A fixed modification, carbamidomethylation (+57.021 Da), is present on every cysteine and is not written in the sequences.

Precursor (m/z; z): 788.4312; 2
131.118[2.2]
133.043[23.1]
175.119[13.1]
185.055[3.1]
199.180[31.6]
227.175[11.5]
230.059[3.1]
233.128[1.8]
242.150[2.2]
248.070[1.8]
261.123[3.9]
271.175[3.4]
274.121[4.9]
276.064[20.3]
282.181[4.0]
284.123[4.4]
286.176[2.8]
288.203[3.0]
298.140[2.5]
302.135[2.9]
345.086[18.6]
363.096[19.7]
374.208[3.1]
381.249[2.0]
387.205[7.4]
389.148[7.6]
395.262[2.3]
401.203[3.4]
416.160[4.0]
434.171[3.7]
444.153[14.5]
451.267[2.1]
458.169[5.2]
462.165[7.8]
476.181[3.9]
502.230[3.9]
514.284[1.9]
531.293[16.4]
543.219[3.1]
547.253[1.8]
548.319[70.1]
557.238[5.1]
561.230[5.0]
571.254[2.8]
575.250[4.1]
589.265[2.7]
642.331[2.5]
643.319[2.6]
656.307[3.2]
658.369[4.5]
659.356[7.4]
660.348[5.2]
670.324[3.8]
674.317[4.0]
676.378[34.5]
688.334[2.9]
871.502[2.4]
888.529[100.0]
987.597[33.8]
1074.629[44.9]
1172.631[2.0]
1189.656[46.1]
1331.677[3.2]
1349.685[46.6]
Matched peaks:
  133.043 imm. C(cam)
  175.119 y1
  199.180 a2
  227.175 b2
  233.128 internal PY-CO
  242.150 internal LQ
  248.070 internal CD-CO
  261.123 internal PY
  271.175 y2-NH3
  274.121 internal LC
  276.064 internal CD
  284.123 internal DSV-H2O
  286.176 internal SVV
  288.203 y2
  302.135 internal DSV
  345.086 internal CDS-H2O
  363.096 internal CDS
  374.208 internal PYL
  387.205 b3
  389.148 internal LCD
  401.203 internal DSVV
  451.267 y3
  462.165 internal CDSV
  476.181 internal LCDS
  502.230 b4
  531.293 y4-NH3
  548.319 y4
  571.254 b5-H2O
  589.265 b5
  659.356 y5-NH3
  670.324 b6-H2O
  676.378 y5
  688.334 b6
  871.502 y7-NH3
  888.529 y7
  987.597 y8
  1074.629 y9
  1172.631 y10-NH3
  1189.656 y10
  1331.677 y11-H2O
  1349.685 y11
Call: LLCDSVVLQPYLR [very strong]
Modifications: only the fixed ones
Precursor error: -0.8 ppm
Share of listed intensity explained: 87%
Bond coverage: 10 of 12
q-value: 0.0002
Residues whose order the peaks leave open: V7-L8

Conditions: The peptides come from proteins digested with trypsin. Measurements were performed with Orbitrap Fusion Lumos as the instrument.